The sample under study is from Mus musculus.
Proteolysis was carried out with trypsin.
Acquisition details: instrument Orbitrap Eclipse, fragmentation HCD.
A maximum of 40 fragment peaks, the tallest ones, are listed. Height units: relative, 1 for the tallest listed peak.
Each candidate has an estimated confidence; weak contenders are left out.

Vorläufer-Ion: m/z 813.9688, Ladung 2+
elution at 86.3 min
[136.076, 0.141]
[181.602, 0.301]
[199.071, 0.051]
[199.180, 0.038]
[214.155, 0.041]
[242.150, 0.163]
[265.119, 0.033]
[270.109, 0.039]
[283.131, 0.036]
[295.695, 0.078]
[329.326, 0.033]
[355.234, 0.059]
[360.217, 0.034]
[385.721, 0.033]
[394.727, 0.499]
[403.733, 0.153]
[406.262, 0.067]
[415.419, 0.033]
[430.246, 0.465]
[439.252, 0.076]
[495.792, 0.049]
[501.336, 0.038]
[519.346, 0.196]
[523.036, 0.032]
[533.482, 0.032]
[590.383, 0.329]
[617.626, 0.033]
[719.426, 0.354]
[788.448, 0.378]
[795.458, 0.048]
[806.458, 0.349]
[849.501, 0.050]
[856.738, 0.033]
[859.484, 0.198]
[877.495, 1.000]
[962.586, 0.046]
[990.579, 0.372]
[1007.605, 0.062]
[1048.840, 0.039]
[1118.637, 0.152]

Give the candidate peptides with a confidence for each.
(+304.21)-TLAESALQLLYT
Match confidence: almost certain

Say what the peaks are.
136.076 is imm(Y); 214.155 is internal-LQ-CO; 242.150 is internal-LQ; 265.119 is y2-H2O+; 283.131 is y2+; 355.234 is internal-LQL; 406.262 is b1+; 501.336 is b2-H2O+; 519.346 is b2+; 590.383 is b3+; 719.426 is b4+; 788.448 is b5-H2O+; 806.458 is b5+; 849.501 is a6+; 859.484 is b6-H2O+; 877.495 is b6+; 962.586 is a7+; 990.579 is b7+; 1118.637 is b8+

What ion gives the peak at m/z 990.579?
The peak at m/z 990.579 is b7+: the first 7 residues (TLAESAL), charge 1+.